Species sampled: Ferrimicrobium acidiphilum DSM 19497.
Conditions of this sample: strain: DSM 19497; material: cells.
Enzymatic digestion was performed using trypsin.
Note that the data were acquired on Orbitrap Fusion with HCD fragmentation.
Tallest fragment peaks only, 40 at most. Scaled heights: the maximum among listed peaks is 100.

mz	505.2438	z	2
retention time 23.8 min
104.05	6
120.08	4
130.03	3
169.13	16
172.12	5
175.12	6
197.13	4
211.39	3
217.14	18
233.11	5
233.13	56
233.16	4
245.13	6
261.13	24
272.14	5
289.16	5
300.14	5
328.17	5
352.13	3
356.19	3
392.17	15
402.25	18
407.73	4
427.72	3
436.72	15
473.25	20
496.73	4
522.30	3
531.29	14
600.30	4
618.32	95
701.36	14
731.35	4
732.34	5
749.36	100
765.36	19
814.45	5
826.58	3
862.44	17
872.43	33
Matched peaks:
* 175.12 = y1
* 289.16 = y2
* 402.25 = y3
* 531.29 = y4
* 618.32 = y5
* 749.36 = y6
* 862.44 = y7
* 261.13 = b2
* 392.17 = b3
* 272.14 = y2-NH3
* 731.35 = y6-H2O
* 732.34 = y6-NH3
* 197.13 = b2-CH4SO
* 328.17 = b3-CH4SO
* 233.13 = a2
* 473.25 = parent-CH4SO^2+
* 496.73 = parent-NH3^2+
* 217.14 = int. LM-CO
* 245.13 = int. LM
* 104.05 = imm M
Likeliest peptide: M[Oxidation]LMSELNR
Probability correct: 0.99
Modified residues: oxidation on M1 | Molecular formula: C40H72N12O14S2 | Monoisotopic mass: 1008.4732 Da | Mass error: -0.2 ppm | Share of listed intensity explained: 74% | Neutral mass: 1008.473 Da